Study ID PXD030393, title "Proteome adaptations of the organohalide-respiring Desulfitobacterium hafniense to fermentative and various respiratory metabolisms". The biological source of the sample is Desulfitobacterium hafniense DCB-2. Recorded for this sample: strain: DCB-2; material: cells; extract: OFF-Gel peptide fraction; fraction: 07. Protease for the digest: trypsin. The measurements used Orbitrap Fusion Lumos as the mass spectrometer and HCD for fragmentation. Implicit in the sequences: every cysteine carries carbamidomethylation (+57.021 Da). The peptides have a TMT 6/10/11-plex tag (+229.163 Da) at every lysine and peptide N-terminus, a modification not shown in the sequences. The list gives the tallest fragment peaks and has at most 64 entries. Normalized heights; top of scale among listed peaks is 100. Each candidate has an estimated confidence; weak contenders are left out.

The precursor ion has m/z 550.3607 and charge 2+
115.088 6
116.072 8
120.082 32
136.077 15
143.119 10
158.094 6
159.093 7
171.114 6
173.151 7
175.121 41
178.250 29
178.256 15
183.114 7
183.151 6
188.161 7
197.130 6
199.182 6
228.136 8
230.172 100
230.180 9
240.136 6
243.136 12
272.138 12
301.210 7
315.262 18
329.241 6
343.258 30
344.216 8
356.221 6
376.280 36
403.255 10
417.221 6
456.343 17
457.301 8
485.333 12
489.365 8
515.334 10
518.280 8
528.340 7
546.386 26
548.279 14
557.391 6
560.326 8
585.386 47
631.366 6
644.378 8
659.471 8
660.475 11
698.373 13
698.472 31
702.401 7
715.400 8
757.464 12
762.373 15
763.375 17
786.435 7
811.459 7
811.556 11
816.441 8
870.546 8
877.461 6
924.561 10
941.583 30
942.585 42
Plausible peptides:
1) LLEILNR (confidence 80%)
2) LIELINR (confidence 20%)
Ions assigned for the first candidate:
230.172  tag ion
585.386  b3
175.121  y1
698.472  b4
343.258  b1
315.262  a1
456.343  b2
757.464  y6
272.138  y2-NH3
811.556  b5
515.334  y4
644.378  y5
158.094  y1-NH3
356.221  internal-LEI
557.391  a3